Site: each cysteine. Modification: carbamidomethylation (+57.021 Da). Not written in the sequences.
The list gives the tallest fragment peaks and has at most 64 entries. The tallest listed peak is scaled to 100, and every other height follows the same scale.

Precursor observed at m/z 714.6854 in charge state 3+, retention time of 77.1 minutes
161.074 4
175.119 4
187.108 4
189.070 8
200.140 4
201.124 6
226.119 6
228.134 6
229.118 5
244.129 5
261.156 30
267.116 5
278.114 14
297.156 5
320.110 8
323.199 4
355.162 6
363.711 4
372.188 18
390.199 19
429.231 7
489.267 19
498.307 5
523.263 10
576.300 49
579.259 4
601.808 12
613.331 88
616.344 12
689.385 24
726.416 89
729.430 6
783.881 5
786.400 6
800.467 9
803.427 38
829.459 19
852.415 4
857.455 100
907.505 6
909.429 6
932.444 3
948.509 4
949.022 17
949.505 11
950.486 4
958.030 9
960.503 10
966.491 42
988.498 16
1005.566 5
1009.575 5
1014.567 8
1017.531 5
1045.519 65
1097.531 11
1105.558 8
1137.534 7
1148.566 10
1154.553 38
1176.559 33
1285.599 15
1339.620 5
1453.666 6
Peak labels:
261.156 y2
390.199 y3
489.267 y4
576.300 y5
689.385 y6
803.427 y7
966.491 y8
1097.531 y9
1154.553 y10
1285.599 y11
498.307 b4
613.331 b5
726.416 b6
363.711 b6++
857.455 b7
429.231 b7++
988.498 b8
1045.519 b9
523.263 b9++
1176.559 b10
1339.620 b11
1453.666 b12
783.881 b13++
244.129 y2-NH3
372.188 y3-H2O
786.400 y7-NH3
1137.534 y10-NH3
932.444 b16-H2O++
829.459 a7
960.503 a8
1017.531 a9
1148.566 a10
161.074 int. MG-CO
187.108 int. SV
189.070 int. MG
200.140 int. NL-CO
201.124 int. LS
228.134 int. NL
229.118 int. DL
278.114 int. YN
320.110 int. MMG
Possible sequences:
1. RDLIDIMMGMYNLSVENK: confident
Modifications: none | Chemical formula: C91H152N24O29S3 | Theoretical neutral mass: 2141.0319 Da | Bonds covered: 13 of 17 | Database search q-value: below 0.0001 | Source protein: Homocitrate synthase (GPY51_18845, A0A6L9JND3) | Protein's organism: Photorhabdus laumondii | Measured neutral mass: 2141.034 Da | Order taken from the database: R1-I4, N17-K18

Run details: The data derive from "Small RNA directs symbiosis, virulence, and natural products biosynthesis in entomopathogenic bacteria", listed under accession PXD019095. The sample was obtained from Photorhabdus laumondii. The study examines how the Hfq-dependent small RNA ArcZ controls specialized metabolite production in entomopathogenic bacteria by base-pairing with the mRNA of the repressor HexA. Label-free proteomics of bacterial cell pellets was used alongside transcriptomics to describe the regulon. Cleaved with trypsin. For these measurements the instrument was Q Exactive.